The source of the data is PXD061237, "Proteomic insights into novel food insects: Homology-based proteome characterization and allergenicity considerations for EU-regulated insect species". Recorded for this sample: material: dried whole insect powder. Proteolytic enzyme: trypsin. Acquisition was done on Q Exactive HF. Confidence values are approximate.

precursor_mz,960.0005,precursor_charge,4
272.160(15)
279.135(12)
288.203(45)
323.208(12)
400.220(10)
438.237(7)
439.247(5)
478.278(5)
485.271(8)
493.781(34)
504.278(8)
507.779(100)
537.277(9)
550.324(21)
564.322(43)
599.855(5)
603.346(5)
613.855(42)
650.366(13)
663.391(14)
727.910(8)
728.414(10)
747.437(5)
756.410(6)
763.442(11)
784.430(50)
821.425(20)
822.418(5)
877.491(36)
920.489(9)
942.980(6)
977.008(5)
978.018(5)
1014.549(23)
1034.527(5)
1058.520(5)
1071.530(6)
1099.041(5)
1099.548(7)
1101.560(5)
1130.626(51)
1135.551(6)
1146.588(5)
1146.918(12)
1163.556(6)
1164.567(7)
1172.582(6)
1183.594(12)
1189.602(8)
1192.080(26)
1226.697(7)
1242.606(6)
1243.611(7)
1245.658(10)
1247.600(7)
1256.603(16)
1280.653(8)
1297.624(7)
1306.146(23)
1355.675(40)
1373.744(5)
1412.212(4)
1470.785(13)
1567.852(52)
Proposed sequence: (cam)-TLQHLINHIVVEGEEDEQQPPKDPLVSMVTDLR 0.55 / none of these 0.45
Interpreted peaks: {"507.779": "b8++", "1567.852": "y14", "1130.626": "y10", "784.430": "y14++", "288.203": "y2", "564.322": "b9++", "613.855": "b10++", "1355.675": "y24++", "877.491": "b7", "1192.080": "y21++", "1014.549": "b8", "1306.146": "y23++", "821.425": "y7", "1256.603": "y22++", "272.160": "b2", "663.391": "b11++", "650.366": "b5", "1470.785": "y13", "323.208": "internal PPK", "1146.918": "y30+++ isotope", "763.442": "b6", "1245.658": "y11", "728.414": "b12++ isotope", "400.220": "b3", "537.277": "b4", "920.489": "y8", "504.278": "y4", "727.910": "b12++", "1247.600": "y22-H2O++", "438.237": "internal PPKD", "1099.548": "y19++ isotope", "1297.624": "y23-NH3++", "1226.697": "b10", "1163.556": "y20++", "942.980": "b16++", "1071.530": "b18++", "1135.551": "b19++", "603.346": "y5", "1034.527": "y18++", "977.008": "y17++", "1146.588": "y30+++", "1099.041": "y19++", "1373.744": "y12", "478.278": "internal HLIN", "439.247": "b7++", "1412.212": "y25++"}